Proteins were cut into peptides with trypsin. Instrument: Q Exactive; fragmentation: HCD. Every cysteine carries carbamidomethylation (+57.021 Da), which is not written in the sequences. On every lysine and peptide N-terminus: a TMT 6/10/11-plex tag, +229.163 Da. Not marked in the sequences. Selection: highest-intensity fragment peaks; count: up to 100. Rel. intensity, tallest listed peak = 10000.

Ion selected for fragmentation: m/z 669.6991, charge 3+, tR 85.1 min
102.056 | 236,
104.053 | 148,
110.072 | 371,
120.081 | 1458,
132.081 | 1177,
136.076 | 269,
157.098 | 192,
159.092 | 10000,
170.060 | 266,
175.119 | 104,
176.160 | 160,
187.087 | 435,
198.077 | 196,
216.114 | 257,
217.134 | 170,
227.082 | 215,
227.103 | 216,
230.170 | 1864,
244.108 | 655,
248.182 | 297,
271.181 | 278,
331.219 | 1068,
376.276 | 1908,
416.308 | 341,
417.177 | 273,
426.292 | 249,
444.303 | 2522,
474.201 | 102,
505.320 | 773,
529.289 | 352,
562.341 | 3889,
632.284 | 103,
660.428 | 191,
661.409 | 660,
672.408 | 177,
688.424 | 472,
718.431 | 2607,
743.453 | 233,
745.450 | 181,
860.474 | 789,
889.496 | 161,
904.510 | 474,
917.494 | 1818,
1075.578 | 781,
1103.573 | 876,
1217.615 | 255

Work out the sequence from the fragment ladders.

With m/z 669.6991 and charge 3+, the precursor has a neutral mass of 2006.075 Da.

Reading the y ions from the C-terminus, with water plus a proton (19.018) as the start:
y1 376.276: +357.258 = K(+229.16)
y2 505.320: +129.044 = E
y3 562.341: +57.021 = G
y4 661.409: +99.068 = V
y5 718.431: +57.022 = G
y6 904.510: +186.079 = W
Taking the last y ion from MH+ leaves 1102.57 = an unread stretch

b series, N-terminal end first, starting from the mass of a proton (1.007):
b1 331.219: +330.212 = T with the terminal +229.16
b2 444.303: +113.084 = L/I
b4 688.424: +244.121 = possibly F + P, or L/I + M
b5 745.450: +57.026 = G
b6 860.474: +115.024 = D
b7 917.494: +57.020 = G
b8 1103.573: +186.079 = W

From these steps alone: TL{244.121}GDGWWGVGEK. L = Leu or Ile.

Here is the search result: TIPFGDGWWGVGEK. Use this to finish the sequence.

PF accounts for the 244.121 gap (calc. 244.121).
Calculated mass 2006.067 Da; observed 2006.075 Da.

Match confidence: 0.99
What each peak is: imm E at 102.056, imm F at 120.081, internal GV at 157.098, imm W at 159.092, internal GW-CO at 216.114, tag ion at 230.170, internal GW at 244.108, b1 at 331.219, y1 at 376.276, a2 at 416.308, internal PFGD at 417.177, b2-H2O at 426.292, b2 at 444.303, internal PFGDG at 474.201, y2 at 505.320, y3 at 562.341, a4 at 660.428, y4 at 661.409, b4 at 688.424, y5 at 718.431, b5 at 745.450, b6 at 860.474, a7 at 889.496, y6 at 904.510, b7 at 917.494, a8 at 1075.578, b8 at 1103.573